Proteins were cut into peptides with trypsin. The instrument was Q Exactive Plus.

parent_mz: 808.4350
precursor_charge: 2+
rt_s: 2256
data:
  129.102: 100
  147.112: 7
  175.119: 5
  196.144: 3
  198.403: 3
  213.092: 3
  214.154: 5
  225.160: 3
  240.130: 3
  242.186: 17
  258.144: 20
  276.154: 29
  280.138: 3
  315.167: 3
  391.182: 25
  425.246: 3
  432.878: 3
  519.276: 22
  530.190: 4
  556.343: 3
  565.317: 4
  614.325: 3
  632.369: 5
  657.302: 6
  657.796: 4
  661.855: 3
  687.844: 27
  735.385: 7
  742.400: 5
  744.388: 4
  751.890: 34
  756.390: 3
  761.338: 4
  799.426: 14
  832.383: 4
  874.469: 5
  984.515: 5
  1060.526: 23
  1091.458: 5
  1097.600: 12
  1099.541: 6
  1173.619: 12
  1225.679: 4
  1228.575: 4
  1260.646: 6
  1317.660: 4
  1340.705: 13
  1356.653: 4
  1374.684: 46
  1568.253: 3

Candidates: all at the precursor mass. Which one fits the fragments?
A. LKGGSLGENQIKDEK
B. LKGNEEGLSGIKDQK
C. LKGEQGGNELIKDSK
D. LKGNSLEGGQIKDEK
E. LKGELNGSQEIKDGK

Option: A; peptide: LKGGSLGENQIKDEK. The matched b and y ions number 21 for A, 7 for B, 7 for C, 18 for D and 8 for E.

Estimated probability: 0.99
Peak labels:
m/z 129.10: y1-H2O
m/z 147.11: y1
m/z 225.16: b2-NH3
m/z 242.19: b2
m/z 258.14: y2-H2O
m/z 276.15: y2
m/z 315.17: internal GGSL
m/z 391.18: y3
m/z 425.25: b5-H2O
m/z 519.28: y4
m/z 556.34: b6
m/z 632.37: y5
m/z 661.86: b13-H2O²⁺
m/z 687.84: y13²⁺
m/z 735.39: b14²⁺
m/z 742.40: b8
m/z 751.89: y14²⁺
m/z 799.43: precursor-H2O²⁺
m/z 874.47: y7
m/z 984.52: b10
m/z 1060.53: y9
m/z 1097.60: b11
m/z 1173.62: y10
m/z 1225.68: b12
m/z 1260.65: y11
m/z 1317.66: y12
m/z 1340.71: b13
m/z 1356.65: y13-H2O
m/z 1374.68: y13